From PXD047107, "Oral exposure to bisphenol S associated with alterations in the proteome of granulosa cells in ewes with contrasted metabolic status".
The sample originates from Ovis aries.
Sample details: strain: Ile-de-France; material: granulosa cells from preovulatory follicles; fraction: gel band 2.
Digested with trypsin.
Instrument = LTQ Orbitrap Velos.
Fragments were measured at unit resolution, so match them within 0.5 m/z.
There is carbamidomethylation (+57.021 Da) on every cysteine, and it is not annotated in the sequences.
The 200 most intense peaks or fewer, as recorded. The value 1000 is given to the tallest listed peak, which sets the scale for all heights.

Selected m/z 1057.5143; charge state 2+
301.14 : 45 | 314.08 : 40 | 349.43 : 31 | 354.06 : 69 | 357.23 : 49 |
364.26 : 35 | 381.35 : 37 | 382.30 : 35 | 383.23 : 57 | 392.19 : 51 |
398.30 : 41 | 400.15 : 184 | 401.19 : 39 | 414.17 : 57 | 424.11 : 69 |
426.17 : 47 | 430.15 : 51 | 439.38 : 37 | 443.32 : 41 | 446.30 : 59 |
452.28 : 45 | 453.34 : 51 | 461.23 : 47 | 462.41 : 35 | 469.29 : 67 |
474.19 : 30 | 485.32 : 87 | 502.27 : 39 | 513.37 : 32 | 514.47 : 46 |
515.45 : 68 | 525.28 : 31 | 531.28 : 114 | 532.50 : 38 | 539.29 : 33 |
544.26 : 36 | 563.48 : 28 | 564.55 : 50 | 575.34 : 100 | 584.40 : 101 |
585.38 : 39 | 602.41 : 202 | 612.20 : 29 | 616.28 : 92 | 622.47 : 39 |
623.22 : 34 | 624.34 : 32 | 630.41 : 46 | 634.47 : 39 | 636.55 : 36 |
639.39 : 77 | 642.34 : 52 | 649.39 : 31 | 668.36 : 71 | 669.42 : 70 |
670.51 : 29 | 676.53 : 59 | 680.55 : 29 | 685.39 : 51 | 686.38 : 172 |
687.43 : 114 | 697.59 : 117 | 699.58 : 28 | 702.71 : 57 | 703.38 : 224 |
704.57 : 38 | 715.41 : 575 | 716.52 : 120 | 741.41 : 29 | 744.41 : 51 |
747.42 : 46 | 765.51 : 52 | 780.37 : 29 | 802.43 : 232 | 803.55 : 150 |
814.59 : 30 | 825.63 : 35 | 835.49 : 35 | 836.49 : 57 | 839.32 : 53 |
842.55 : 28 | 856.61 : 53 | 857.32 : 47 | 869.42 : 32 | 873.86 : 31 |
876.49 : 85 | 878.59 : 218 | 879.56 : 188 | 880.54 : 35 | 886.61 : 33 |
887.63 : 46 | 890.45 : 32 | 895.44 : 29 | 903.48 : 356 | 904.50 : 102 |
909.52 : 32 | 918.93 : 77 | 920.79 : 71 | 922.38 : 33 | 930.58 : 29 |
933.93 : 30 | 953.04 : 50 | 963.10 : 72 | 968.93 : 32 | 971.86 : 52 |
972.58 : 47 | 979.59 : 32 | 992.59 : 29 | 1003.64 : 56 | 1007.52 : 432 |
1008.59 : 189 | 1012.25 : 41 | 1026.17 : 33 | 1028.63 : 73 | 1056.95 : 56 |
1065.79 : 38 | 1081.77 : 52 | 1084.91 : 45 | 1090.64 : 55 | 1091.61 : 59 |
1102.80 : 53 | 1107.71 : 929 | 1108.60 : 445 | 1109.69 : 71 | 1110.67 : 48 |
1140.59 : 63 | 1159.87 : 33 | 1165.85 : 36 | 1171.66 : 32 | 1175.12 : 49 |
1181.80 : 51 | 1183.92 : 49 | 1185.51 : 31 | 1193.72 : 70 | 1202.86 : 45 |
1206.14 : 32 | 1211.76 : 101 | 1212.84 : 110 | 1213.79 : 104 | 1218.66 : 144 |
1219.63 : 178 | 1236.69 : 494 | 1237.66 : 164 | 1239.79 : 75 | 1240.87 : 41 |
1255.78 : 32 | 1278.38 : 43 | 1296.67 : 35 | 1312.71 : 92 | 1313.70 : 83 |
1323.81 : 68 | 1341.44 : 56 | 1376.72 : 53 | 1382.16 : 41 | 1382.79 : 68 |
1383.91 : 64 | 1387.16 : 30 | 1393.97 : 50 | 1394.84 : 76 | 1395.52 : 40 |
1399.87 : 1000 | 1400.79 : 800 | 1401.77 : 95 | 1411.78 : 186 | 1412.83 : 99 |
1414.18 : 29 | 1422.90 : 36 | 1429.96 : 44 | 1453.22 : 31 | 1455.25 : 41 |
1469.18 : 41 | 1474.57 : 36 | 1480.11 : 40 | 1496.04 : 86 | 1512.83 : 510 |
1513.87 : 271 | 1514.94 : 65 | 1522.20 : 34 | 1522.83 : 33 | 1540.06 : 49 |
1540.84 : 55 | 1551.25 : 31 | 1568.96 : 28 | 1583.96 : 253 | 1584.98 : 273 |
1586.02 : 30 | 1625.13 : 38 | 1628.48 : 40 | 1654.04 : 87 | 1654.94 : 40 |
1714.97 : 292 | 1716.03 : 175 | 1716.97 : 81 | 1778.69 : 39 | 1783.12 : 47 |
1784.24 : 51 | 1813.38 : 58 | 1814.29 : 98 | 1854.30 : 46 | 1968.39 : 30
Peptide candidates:
#1 GDKVMAIYEGFTVQNEANK (confidence 99%)
Theoretical neutral mass: 2113.0150 Da | Cleavages seen: 12 of 18 | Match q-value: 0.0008 | Neutral mass: 2113.014 Da
Assigned peaks: 1399.87 y12, 1107.71 y10, 1400.79 y12 13C, 715.41 b7, 1512.83 y13, 1236.69 y11, 1108.60 y10 13C, 1007.52 b9, 903.48 y8, 1714.97 y15, 1584.98 y14 13C, 1513.87 y13 13C, 1583.96 y14, 802.43 y7, 703.38 y6, 878.59 b8, 602.41 b6, 1008.59 b9 13C, 1411.78 b13, 400.15 b4, 1219.63 y11-NH3, 1716.03 y15 13C, 686.38 y6-NH3, 1237.66 y11 13C, 803.55 y7 13C, 1218.66 y11-H2O, 716.52 b7 13C, 697.59 b7-H2O or b13-H2O^2, 531.28 b5, 904.50 y8 13C, 584.40 b6-H2O, 1211.76 b11, 575.34 y5, 1412.83 b13 13C, 1312.71 b12, 1654.04 b15, 1313.70 b12 13C, 1394.84 b13-NH3, 1193.72 b11-H2O, 383.23 b4-NH3, 1090.64 y10-NH3, 461.23 y4, 514.47 b5-NH3, 301.14 b3, 1654.94 b15 13C, 401.19 b4 13C, 704.57 y6 13C, 1522.83 b14-NH3, 513.37 b5-H2O